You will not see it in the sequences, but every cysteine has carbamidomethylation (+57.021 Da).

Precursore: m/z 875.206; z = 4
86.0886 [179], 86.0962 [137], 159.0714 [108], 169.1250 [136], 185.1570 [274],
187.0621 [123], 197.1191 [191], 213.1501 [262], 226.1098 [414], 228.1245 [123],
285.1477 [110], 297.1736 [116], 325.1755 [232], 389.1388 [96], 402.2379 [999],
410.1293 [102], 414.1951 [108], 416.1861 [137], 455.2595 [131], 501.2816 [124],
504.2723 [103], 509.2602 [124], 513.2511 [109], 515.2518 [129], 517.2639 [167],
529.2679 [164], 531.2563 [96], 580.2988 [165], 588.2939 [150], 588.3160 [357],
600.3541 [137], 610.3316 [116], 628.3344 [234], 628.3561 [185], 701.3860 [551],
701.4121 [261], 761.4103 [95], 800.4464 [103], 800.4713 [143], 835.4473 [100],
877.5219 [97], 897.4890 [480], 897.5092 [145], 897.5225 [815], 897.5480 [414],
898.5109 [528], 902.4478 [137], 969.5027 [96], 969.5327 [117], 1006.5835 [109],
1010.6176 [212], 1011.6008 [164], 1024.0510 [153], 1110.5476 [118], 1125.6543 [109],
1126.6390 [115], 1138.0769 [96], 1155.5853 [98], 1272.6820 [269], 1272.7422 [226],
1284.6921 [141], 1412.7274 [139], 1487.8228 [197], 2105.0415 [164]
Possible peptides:
- IVAGVGMPQVSAIDNCVEVASKFDIPVIADGGIR [good]
Mods: only the fixed ones | Chemical formula: C153H253N41O48S2 | Matched intensity: 32% | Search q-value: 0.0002 | Residues whose order the peaks leave open: I1-M7, P8-I13, D14-A20, S21-K22, F23-D24, G31-R34
Identified fragments:
86.0886 [179] <?>, 86.0962 [137] <imm(L/I)>, 159.0714 [108] <?>, 169.1250 [136] <?>, 185.1570 [274] <?>,
187.0621 [123] <?>, 197.1191 [191] <?>, 213.1501 [262] <?>, 226.1098 [414] <?>, 228.1245 [123] <?>,
285.1477 [110] <?>, 297.1736 [116] <?>, 325.1755 [232] <?>, 389.1388 [96] <?>, 402.2379 [999] <y4+>,
410.1293 [102] <?>, 414.1951 [108] <?>, 416.1861 [137] <?>, 455.2595 [131] <?>, 501.2816 [124] <?>,
504.2723 [103] <?>, 509.2602 [124] <?>, 513.2511 [109] <?>, 515.2518 [129] <?>, 517.2639 [167] <y5+>,
529.2679 [164] <?>, 531.2563 [96] <?>, 580.2988 [165] <?>, 588.2939 [150] <?>, 588.3160 [357] <y6+>,
600.3541 [137] <a7+>, 610.3316 [116] <b7-H2O+>, 628.3344 [234] <y12-NH3++>, 628.3561 [185] <b7+>, 701.3860 [551] <y7+>,
701.4121 [261] <?>, 761.4103 [95] <?>, 800.4464 [103] <?>, 800.4713 [143] <y8+>, 835.4473 [100] <b9-H2O+>,
877.5219 [97] <?>, 897.4890 [480] <?>, 897.5092 [145] <y9+>, 897.5225 [815] <?>, 897.5480 [414] <?>,
898.5109 [528] <?>, 902.4478 [137] <?>, 969.5027 [96] <?>, 969.5327 [117] <?>, 1006.5835 [109] <?>,
1010.6176 [212] <y10+>, 1011.6008 [164] <?>, 1024.0510 [153] <?>, 1110.5476 [118] <?>, 1125.6543 [109] <?>,
1126.6390 [115] <?>, 1138.0769 [96] <y21++>, 1155.5853 [98] <?>, 1272.6820 [269] <y12+>, 1272.7422 [226] <?>,
1284.6921 [141] <?>, 1412.7274 [139] <?>, 1487.8228 [197] <y14+>, 2105.0415 [164] <?>

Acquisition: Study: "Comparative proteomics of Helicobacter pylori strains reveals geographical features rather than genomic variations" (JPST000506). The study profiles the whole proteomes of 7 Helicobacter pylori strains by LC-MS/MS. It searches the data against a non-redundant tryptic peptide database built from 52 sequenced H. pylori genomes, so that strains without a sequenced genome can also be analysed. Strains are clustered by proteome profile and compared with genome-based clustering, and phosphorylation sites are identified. Experimental condition: organism: Helicobacter pylori. Proteins were digested with trypsin.